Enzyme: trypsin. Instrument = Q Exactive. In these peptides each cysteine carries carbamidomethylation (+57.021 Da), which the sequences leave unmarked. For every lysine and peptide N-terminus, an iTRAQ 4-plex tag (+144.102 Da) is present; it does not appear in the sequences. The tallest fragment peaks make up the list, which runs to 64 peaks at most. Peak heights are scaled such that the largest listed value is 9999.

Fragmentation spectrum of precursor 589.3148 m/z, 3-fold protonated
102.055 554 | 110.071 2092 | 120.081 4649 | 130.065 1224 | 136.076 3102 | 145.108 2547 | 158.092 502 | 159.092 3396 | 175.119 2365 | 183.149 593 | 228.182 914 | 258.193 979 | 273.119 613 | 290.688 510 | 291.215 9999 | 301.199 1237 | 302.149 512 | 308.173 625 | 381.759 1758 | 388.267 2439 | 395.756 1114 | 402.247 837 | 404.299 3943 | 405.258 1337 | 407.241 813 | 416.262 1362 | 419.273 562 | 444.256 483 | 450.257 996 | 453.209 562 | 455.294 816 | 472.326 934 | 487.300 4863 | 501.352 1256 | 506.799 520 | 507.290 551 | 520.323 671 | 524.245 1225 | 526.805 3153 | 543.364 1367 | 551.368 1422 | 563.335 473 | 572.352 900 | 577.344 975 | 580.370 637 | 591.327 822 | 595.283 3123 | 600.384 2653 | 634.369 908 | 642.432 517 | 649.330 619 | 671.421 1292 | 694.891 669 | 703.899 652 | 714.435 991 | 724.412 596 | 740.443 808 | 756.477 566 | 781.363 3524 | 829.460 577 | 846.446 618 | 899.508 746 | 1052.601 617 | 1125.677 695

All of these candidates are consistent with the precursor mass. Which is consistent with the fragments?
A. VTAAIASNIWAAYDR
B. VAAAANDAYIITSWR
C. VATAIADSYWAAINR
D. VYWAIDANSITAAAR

Best fit: A
b and y ions matched to peaks: 9 for A, 1 for B, 6 for C and 2 for D.

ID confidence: 99%
Fragment ions: 175.119: y1, 453.209: y3, 524.245: y4, 595.283: y5, 781.363: y6, 416.262: b3, 487.300: b4, 600.384: b5, 671.421: b6, 158.092: y1-NH3, 273.119: y2-NH3, 740.443: b7-H2O, 388.267: a3, 136.076: Imm-Y, 159.092: Imm-W, 145.108: tag ion